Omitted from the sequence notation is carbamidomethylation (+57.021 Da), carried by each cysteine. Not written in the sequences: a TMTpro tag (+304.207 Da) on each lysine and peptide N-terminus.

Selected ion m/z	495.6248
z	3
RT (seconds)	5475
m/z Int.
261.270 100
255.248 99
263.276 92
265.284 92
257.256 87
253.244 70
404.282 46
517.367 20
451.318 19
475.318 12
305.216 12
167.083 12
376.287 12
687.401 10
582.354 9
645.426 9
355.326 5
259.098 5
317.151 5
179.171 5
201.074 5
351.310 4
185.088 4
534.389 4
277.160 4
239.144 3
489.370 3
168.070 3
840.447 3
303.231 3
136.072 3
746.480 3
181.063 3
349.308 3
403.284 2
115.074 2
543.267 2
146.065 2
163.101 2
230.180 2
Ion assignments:
451.318: y1 +K
582.354: y2 +M
840.447: y4 +EE
404.282: b1 +V
517.367: b2 +L
645.426: b3 +Q
376.287: a1
489.370: a2
305.216: whole tag
First choice: VLQEEMK - 98%
PTMs: only the fixed ones
Calculated monoisotopic mass: 1483.8565 Da
Mass error: -2.7 ppm
Measured neutral mass: 1483.853 Da
Stretches of unproven order: none

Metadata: The sample was prepared from Cricetulus griseus. Conditions of this sample: run type: fraction series; strain: CHO-K1 GS; material: cells; extract: tryptic peptides, high pH reversed-phase fraction; fraction: fraction 2. The proteins underwent trypsin digestion. Instrument for these spectra: timsTOF Pro.